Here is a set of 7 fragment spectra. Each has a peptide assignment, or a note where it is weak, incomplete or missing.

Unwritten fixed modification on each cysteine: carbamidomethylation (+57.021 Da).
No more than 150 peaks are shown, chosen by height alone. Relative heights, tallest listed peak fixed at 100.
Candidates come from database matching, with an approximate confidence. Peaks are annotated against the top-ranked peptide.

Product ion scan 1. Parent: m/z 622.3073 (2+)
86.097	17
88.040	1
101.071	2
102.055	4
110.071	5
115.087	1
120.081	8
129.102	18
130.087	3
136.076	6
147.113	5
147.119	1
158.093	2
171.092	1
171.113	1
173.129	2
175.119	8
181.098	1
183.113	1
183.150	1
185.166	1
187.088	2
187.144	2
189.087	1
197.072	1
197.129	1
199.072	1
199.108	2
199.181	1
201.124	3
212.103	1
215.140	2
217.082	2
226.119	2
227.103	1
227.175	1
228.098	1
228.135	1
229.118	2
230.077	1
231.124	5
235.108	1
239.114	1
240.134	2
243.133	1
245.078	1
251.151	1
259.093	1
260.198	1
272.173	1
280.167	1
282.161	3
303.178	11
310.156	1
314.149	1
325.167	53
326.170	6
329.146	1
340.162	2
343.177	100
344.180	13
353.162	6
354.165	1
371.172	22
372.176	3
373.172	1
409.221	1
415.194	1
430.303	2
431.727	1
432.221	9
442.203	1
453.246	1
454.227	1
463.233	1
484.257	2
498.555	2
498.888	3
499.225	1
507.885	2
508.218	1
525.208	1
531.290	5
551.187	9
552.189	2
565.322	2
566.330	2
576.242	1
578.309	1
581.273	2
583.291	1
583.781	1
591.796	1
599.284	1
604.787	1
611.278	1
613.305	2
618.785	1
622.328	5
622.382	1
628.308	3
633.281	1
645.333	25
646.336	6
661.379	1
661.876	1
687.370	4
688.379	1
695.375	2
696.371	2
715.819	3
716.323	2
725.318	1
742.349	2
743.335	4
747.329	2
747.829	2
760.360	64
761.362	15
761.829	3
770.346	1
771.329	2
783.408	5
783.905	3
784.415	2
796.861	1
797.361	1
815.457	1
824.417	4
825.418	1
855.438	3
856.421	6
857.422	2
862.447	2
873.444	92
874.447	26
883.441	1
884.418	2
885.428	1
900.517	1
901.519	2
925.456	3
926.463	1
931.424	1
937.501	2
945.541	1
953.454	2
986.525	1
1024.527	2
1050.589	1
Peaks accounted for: none
Proposed sequence: not identified

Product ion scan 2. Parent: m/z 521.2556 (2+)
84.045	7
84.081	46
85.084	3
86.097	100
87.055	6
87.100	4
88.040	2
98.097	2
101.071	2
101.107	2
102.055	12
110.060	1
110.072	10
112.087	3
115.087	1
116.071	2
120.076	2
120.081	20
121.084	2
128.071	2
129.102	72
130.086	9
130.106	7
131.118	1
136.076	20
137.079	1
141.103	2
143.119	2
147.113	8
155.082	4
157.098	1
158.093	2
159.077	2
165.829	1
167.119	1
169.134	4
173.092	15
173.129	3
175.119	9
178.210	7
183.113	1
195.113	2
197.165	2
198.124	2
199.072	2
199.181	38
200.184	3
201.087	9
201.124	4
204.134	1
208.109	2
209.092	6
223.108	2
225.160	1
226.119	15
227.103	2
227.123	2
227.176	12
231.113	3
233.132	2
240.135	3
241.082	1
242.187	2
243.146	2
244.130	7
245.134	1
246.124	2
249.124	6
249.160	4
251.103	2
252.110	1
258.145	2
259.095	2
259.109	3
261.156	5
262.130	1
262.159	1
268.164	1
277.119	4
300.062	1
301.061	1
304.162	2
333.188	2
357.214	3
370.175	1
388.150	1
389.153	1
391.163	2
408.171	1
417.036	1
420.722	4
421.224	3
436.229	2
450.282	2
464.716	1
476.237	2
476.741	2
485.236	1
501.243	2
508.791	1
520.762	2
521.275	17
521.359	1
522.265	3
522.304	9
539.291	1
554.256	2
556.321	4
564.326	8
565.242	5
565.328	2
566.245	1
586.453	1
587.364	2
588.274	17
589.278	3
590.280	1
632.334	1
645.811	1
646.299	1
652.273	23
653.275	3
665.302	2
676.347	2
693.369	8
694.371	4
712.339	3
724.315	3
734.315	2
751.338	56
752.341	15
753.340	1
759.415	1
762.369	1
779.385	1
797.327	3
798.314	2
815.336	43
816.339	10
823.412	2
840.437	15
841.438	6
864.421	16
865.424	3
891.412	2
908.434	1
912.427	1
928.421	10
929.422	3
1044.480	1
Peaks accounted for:
86.097: L/I immonium
129.102: y1-H2O+
84.081: K-NH3 immonium
652.273: b5+
226.119: b2-H2O+
130.086: y1-NH3+
147.113: y1+
244.130: b2+
130.106: y1-H2O+ isotope
87.055: N immonium
87.100: L/I immonium isotope
277.119: y4-H2O++
653.275: b5+ isotope
85.084: K-NH3 immonium isotope
357.214: b3+
112.087: R-NH3 immonium
227.123: b2-H2O+ isotope
101.107: a1+
227.103: b2-NH3+
245.134: b2+ isotope
Proposed sequence: KN[Deamidated]INT[Phospho]SRK
Estimated confidence: moderate, 70%
Close rivals: KN[Deamidated]INTS[Phospho]RK - very low, 15%
The peaks do not settle the modification site.

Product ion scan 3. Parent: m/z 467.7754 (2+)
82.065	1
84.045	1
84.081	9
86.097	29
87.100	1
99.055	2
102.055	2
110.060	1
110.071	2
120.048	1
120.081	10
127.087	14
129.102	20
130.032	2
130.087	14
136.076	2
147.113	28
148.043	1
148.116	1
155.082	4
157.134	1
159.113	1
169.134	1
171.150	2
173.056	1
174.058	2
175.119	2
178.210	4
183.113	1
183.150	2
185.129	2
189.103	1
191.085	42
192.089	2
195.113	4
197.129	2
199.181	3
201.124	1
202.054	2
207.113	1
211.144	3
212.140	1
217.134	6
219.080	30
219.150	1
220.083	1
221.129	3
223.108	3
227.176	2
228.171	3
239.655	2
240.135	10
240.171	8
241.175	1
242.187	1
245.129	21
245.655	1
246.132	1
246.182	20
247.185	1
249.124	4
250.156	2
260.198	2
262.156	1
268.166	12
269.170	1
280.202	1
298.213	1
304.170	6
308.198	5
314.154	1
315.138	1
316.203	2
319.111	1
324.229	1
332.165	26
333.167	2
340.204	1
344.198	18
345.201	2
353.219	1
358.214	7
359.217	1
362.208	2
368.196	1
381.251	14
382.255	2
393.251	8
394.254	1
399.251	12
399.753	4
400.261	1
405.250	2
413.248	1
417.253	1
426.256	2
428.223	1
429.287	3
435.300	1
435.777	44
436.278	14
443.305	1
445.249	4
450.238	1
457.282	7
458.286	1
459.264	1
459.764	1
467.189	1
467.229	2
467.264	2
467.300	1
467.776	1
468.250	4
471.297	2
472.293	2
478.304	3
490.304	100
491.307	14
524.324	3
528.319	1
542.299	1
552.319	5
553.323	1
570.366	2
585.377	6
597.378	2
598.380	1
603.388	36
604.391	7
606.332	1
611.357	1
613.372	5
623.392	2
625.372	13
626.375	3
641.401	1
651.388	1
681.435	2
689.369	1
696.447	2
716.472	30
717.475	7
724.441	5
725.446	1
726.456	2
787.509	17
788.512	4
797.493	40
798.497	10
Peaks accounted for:
490.304: y4+
435.777: parent-CH4SO++
191.085: a2+
603.388: y5+
219.080: b2+
716.472: y6+
86.097: L/I immonium
147.113: y1+
332.165: b3+
245.129: int PF
246.182: y2+
129.102: y1-H2O+
344.198: int PFV
787.509: y7+
436.278: parent-CH4SO++ isotope
491.307: y4+ isotope
130.087: y1-NH3+
381.251: b4-CH4SO+
625.372: b6-CH4SO+
268.166: b3-CH4SO+
120.081: F immonium
84.081: K-NH3 immonium
393.251: y3+
457.282: int LPFV
358.214: int LPF
604.391: y5+ isotope
717.475: y6+ isotope
217.134: int PF-CO
304.170: a3+
724.441: b7-CH4SO+
445.249: b4+
788.512: y7+ isotope
155.082: b2-CH4SO+
228.171: y2-H2O+
199.181: int LL-CO
626.375: b6-CH4SO+ isotope
478.304: b5-CH4SO+
211.144: int LP
472.293: y4-H2O+
333.167: b3+ isotope
345.201: int PFV isotope
185.129: int AL
183.150: int LP-CO
227.176: int LL
382.255: b4-CH4SO+ isotope
471.297: int LLPF
192.089: a2+ isotope
246.132: int PF isotope
87.100: L/I immonium isotope
247.185: y2+ isotope
324.229: int LLP
220.083: b2+ isotope
458.286: int LPFV isotope
245.655: y4++
417.253: a4+
148.116: y1+ isotope
314.154: b3-H2O+
689.369: b6+
459.264: parent-NH3++
725.446: b7-CH4SO+ isotope
298.213: int ALL
467.776: parent++
157.134: int AL-CO
394.254: y3+ isotope
359.217: int LPF isotope
269.170: b3-CH4SO+ isotope
542.299: b5+
120.048: a1+
Proposed sequence: M[Oxidation]ALLPFVK
Estimated confidence: very high, 99%
Precursor error: +0.5 ppm; Intensity explained: 75%; Bonds covered: 7 of 7; Residues whose order the peaks leave open: none

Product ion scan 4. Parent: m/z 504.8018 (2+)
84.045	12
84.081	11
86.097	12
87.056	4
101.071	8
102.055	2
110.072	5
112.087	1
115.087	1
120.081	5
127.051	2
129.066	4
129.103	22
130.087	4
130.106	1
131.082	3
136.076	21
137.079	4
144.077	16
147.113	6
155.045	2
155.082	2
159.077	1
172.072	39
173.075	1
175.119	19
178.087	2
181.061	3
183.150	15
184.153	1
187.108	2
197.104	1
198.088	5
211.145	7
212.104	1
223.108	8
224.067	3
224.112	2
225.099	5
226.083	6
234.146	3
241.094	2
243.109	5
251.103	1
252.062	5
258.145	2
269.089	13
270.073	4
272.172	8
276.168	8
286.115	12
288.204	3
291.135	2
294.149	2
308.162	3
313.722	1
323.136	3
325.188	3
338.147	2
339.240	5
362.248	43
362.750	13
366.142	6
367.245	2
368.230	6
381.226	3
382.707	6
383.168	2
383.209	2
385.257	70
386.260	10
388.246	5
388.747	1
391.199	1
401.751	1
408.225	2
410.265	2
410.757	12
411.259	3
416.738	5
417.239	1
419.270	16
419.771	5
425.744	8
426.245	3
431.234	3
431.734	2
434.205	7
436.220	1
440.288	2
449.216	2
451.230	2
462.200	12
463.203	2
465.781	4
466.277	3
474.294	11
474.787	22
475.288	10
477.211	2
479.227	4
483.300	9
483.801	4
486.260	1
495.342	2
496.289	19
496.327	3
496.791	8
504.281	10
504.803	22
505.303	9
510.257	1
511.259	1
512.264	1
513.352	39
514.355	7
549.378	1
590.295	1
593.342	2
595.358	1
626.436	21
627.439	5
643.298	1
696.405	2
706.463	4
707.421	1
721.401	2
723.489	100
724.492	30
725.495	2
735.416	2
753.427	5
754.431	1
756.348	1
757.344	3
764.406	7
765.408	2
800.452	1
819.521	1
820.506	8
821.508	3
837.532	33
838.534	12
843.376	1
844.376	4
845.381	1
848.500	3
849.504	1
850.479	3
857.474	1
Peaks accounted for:
723.489: y6+
385.257: y3+
362.248: y6++
513.352: y4+
837.532: y7+
724.492: y6+ isotope
504.803: parent++
626.436: y5+
175.119: y1+
419.270: y7++
183.150: int PI-CO
362.750: y6++ isotope
86.097: L/I immonium
410.757: y7-NH3++
838.534: y7+ isotope
84.081: K-NH3 immonium
386.260: y3+ isotope
505.303: parent++ isotope
820.506: y7-NH3+
211.145: int PI
514.355: y4+ isotope
368.230: y3-NH3+
627.439: y5+ isotope
419.771: y7++ isotope
339.240: int PIK
87.056: N immonium
706.463: y6-NH3+
325.188: int NPI
821.508: y7-NH3+ isotope
411.259: y7-NH3++ isotope
496.327: y4-NH3+
288.204: y2+
367.245: y3-H2O+
495.342: y4-H2O+
725.495: y6+ 2nd isotope
212.104: int NP
112.087: R-NH3 immonium
313.722: y5++
549.378: int PIKPL
184.153: int PI-CO isotope
Proposed sequence: [Acetyl]-Q[Deamidated]NPIKPLR
Estimated confidence: low, 50%
Close rivals: [Acetyl]-QNPIKPLR as its M+1 isotope - low, 40%

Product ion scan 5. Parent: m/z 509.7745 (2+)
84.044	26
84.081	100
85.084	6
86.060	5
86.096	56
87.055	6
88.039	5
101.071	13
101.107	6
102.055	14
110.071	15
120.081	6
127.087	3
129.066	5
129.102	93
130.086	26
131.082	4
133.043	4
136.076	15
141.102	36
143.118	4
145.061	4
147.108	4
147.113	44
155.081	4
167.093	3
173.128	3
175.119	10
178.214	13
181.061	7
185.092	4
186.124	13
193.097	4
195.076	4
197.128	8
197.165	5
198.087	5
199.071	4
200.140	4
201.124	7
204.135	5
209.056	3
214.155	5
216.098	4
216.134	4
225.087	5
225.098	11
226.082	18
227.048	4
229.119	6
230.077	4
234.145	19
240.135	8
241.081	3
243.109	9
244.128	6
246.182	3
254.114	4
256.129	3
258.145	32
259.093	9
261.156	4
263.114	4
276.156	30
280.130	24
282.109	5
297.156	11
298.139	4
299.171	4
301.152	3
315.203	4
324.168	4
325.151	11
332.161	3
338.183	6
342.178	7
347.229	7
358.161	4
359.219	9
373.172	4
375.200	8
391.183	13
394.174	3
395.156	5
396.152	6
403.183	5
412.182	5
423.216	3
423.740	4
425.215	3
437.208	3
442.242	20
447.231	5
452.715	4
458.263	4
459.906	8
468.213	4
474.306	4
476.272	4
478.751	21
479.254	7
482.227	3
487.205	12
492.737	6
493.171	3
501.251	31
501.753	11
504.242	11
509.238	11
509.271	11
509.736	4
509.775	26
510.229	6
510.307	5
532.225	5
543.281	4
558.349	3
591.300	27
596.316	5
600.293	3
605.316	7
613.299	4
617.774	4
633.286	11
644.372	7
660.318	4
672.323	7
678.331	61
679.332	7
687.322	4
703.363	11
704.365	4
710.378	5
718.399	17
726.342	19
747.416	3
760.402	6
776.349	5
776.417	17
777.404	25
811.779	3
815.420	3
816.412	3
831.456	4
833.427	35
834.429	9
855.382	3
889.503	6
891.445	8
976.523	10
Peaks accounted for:
84.081: K-NH3 immonium
129.102: y1-H2O+
86.096: L/I immonium
147.113: y1+
258.145: b2+
501.251: parent-NH3++
276.156: y2+
509.775: parent++
84.044: E-H2O immonium
130.086: y1-NH3+
726.342: b6-NH3+
102.055: E immonium
391.183: y3+
501.753: parent-NH3++ isotope
240.135: b2-H2O+
101.107: a1+
85.084: K-NH3 immonium isotope
373.172: y3-H2O+
855.382: b7-NH3+
437.208: y7-NH3++
Proposed sequence: KEEIKN[Deamidated]EK
Estimated confidence: very high, 99%
Precursor error: +0.2 ppm; Intensity explained: 35%; Bonds covered: 4 of 7; Residues whose order the peaks leave open: K1-E2, E3-K5

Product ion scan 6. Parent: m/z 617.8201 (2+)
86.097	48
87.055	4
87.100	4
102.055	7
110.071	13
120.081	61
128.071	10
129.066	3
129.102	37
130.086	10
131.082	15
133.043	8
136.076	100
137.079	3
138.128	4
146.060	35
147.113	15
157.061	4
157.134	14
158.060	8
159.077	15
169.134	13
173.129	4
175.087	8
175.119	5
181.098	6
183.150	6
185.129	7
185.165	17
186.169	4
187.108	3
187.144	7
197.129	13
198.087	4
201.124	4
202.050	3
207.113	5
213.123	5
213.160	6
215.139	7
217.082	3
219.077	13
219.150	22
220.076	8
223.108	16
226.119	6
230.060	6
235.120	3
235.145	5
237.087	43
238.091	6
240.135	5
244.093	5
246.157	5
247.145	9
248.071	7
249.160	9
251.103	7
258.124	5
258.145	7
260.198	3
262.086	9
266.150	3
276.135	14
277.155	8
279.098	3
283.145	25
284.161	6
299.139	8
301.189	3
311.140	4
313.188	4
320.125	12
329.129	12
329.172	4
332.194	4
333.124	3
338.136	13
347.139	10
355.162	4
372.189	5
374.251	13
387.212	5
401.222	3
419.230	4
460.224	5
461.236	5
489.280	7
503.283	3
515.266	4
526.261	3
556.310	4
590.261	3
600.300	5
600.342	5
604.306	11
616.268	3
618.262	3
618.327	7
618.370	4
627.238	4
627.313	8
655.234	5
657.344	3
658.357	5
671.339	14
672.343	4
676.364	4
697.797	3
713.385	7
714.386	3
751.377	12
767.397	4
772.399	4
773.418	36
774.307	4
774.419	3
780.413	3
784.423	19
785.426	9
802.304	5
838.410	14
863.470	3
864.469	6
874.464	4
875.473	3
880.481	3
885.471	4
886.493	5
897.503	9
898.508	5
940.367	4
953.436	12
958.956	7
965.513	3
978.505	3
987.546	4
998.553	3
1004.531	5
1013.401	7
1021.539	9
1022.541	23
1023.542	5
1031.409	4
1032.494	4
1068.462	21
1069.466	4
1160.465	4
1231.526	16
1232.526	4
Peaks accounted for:
86.097: L/I immonium
237.087: y2+
784.423: b7+
671.339: b6+
338.136: y3+
219.077: y2-H2O+
320.125: y3-H2O+
897.503: b8+
785.426: b7+ isotope
258.145: b2+
102.055: a1+
238.091: y2+ isotope
240.135: b2-H2O+
898.508: b8+ isotope
672.343: b6+ isotope
767.397: b7-NH3+
355.162: b3-H2O+
87.100: L/I immonium isotope
998.553: b9+
880.481: b8-NH3+
Proposed sequence: EKN[Deamidated]QAVLITMS
Estimated confidence: low, 50%
Close rivals: EKNQ[Deamidated]AVLITMS - low, 50%
The peaks do not settle the modification site.

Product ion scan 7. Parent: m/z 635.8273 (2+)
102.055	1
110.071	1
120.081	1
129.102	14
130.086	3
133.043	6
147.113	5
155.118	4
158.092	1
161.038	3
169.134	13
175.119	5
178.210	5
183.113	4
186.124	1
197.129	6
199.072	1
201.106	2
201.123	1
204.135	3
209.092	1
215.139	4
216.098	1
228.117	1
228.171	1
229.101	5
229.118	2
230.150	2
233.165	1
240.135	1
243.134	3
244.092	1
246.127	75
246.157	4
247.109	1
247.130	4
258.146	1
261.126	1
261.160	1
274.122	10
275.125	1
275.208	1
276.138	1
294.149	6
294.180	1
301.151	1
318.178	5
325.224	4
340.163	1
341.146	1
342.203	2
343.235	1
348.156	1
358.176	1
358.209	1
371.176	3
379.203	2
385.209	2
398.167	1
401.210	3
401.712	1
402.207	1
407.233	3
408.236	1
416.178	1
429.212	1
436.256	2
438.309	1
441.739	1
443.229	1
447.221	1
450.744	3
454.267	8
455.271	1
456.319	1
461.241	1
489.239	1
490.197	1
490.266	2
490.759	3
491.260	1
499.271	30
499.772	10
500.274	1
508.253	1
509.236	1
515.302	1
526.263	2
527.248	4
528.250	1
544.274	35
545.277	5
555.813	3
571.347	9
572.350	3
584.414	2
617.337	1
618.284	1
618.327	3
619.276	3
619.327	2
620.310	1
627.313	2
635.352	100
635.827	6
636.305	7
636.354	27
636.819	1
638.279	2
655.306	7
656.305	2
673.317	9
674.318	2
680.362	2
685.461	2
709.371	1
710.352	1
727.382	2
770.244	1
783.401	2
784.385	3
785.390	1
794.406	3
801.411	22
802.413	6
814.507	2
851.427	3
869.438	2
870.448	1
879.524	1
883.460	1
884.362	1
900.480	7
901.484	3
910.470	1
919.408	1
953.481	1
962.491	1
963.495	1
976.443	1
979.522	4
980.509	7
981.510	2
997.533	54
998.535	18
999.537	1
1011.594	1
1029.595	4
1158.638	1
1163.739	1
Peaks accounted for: none
Proposed sequence: no confident match

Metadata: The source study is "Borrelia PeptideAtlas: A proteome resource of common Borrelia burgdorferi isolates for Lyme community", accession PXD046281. Sample source (organism): Borreliella burgdorferi. Cultured spirochetes; membrane proteins enriched by surface biotinylation, total proteome fractionated by high pH reversed-phase chromatography; tryptic digests analysed by LC-MS/MS (Q Exactive and other instruments).